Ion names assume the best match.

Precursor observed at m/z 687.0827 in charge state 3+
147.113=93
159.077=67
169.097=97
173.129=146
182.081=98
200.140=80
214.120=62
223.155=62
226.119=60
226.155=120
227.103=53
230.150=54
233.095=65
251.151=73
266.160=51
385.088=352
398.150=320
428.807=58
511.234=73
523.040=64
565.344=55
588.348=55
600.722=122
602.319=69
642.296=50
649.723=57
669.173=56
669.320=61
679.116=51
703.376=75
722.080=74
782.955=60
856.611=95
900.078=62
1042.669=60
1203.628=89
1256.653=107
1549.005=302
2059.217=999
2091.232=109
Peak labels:
856.611	y7
428.807	y7 2+
1042.669	y9
1549.005	y13
900.078	y15 2+
398.150	b3
511.234	b4
1203.628	b10
602.319	b10 2+
233.095	a2
Candidates:
1. MEHIHKLKADKARKKLL (90%)
PTMs: none
Formula: C92H163N29O22S
Theoretical neutral mass: 2058.2248 Da
Intensity explained: 26%
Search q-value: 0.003
Organism: Homo sapiens
Residues the ladder does not order: M1-E2, H5-K8, A9-D10, K11-L17

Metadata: Species sampled: Homo sapiens. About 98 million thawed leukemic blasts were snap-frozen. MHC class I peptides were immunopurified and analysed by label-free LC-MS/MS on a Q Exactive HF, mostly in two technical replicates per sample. Recorded for this sample: material: leukemic blasts; clinical group: acute myeloid leukemia; extract: MHC class I peptides. These peptides were analyzed without prior protease digestion. Acquired on Q Exactive HF.